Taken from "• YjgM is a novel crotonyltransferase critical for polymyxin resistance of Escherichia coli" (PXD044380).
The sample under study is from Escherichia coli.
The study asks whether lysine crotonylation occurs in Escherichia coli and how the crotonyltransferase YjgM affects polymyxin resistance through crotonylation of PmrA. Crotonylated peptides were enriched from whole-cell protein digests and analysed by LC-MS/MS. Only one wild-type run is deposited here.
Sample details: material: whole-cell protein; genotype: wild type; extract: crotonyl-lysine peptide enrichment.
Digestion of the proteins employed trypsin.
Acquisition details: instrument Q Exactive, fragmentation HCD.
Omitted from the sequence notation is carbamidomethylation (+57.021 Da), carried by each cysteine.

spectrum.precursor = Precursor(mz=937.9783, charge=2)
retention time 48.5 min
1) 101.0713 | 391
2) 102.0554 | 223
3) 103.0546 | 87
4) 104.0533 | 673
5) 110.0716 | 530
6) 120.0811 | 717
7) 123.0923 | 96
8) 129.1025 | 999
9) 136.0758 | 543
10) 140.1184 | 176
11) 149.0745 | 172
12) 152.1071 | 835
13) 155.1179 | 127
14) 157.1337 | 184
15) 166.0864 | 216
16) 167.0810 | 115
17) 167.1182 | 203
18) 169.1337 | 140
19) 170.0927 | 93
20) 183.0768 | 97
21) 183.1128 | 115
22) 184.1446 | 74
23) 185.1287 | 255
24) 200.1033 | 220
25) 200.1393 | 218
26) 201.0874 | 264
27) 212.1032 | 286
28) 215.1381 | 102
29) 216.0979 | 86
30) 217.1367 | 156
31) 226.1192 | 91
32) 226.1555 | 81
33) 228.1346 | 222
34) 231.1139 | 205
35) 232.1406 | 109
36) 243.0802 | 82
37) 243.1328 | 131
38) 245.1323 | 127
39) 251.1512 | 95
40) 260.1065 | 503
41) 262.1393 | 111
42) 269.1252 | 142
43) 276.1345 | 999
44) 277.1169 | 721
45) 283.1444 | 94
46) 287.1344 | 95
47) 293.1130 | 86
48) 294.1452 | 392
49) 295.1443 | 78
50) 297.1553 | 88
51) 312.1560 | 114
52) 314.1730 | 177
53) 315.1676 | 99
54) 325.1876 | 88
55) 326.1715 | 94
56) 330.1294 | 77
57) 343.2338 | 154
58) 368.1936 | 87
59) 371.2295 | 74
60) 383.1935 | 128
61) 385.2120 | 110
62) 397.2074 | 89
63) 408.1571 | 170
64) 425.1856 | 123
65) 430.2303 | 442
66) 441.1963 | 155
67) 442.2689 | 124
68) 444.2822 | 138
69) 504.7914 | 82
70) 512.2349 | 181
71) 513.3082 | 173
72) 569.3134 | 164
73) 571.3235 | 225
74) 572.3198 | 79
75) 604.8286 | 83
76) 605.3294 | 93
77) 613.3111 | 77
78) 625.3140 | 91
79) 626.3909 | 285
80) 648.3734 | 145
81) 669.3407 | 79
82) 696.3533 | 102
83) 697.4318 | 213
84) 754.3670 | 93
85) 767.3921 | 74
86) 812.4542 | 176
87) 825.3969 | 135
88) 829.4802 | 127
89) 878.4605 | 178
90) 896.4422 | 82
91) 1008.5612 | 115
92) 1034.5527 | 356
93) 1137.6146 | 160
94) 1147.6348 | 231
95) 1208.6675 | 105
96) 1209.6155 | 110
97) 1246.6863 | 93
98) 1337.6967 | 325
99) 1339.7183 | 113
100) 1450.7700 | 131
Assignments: 166.0864 [y1 +F], 294.1452 [y2 +Q], 425.1856 [y3 +M], 371.2295 [b3 +KIE], 442.2689 [b4 +A], 513.3082 [b5 +A], 626.3909 [b6 +L], 697.4318 [b7 +A], 812.4542 [b8 +D], 1008.5612 [b9 +K[+68.0262]], 504.7914 [b9(2+)], 1137.6146 [b10 +E], 569.3134 [b10(2+)], 1208.6675 [b11 +A], 604.8286 [b11(2+)], 1337.6967 [b12 +E], 669.3407 [b12(2+)], 1450.7700 [b13 +L], 276.1345 [y2-18], 277.1169 [y2-17], 408.1571 [y3-17], 343.2338 [a3], 314.1730 [IEA internal], 330.1294 [EAE internal], 383.1935 [ADK[+68.0262] internal], 385.2120 [IEAA internal], 397.2074 [K[+68.0262]EA internal], 441.1963 [DK[+68.0262]E internal], 512.2349 [ADK[+68.0262]E internal], 101.0713 [imm. Q], 102.0554 [imm. E], 104.0533 [imm. M], 120.0811 [imm. F], 605.3294 [b11(2+)+i]
Sequence: KIEAALADK[+68.0262]EAELMQF, probability 99%
Molecular formula: C84H135N19O27S; Intensity explained: 40%; Bonds covered: 13 of 15; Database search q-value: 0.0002; Protein match: Ribosome-recycling factor (frr, P0A807); Residues: 170-185; Species: Escherichia coli; Order not shown by the fragments: K1-E3